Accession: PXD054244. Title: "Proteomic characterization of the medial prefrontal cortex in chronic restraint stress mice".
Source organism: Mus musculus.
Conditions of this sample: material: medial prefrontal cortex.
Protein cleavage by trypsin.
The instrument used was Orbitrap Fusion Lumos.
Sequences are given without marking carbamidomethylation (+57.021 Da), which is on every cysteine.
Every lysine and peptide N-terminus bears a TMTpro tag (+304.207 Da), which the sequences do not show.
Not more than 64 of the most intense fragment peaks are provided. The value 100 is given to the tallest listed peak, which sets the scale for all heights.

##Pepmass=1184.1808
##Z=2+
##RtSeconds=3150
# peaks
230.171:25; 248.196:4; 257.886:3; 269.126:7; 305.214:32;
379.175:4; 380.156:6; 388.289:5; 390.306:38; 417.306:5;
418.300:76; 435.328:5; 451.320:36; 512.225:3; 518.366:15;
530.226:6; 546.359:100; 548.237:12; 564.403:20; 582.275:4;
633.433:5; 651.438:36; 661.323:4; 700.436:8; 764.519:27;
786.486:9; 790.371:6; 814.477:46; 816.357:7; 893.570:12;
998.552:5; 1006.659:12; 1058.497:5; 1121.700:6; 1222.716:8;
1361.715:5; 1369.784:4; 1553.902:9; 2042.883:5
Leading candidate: IQPGNPSFTDLELSLK
Confidence in the match: 0.99
Mods: only the fixed ones; Mass error: +5.4 ppm; Matched intensity: 84%; Backbone bonds with an ion: 12 of 15; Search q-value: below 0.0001; Protein match: AP complex subunit beta (Ap1b1, Q8CC13); Protein positions: 918-933; Taxon: Mus musculus
Peak labels: b(2) at 546.359, b(1) at 418.300, b(5) at 814.477, a(1) at 390.306, y(1) at 451.320, y(3) at 651.438, tag ion at 305.214, y(4) at 764.519, y(2) at 564.403, a(2) at 518.366, y(6) at 1006.659, internal-PSFTD at 548.237, y(5) at 893.570, y(11) at 1553.902, a(5) at 786.486, b(4) at 700.436, y(8) at 1222.716, internal-PGN at 269.126, b(7) at 998.552, y(3)-H2O at 633.433, b(10) at 1361.715, internal-PSFTDL at 661.323, y(9) at 1369.784